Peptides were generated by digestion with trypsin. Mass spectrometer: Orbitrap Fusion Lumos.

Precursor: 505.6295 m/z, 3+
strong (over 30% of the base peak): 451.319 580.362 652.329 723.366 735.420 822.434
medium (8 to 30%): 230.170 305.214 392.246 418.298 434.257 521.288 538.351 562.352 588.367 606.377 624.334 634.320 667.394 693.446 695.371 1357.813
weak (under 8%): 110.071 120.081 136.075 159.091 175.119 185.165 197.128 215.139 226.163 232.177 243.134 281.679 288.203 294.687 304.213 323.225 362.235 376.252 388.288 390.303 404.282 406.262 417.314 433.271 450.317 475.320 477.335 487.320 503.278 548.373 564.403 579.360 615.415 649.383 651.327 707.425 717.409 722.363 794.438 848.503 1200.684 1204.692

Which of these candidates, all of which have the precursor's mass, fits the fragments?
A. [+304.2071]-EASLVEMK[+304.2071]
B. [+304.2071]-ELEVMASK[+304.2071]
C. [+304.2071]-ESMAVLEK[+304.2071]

[+304.2071]-ESMAVLEK[+304.2071] (C).

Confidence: very strong
Peak assignments: 451.319 is y_1; 226.163 is y_1²⁺; 580.362 is y_2; 693.446 is y_3; 434.257 is b_1; 521.288 is b_2; 652.329 is b_3; 723.366 is b_4; 822.434 is b_5; 562.352 is y_2-H2O; 281.679 is y_2-H2O²⁺; 503.278 is b_2-H2O; 634.320 is b_3-H2O; 406.262 is a_1; 624.334 is a_3; 695.371 is a_4; 794.438 is a_5; 215.139 is int LE-CO; 243.134 is int LE; 305.214 is cleaved tag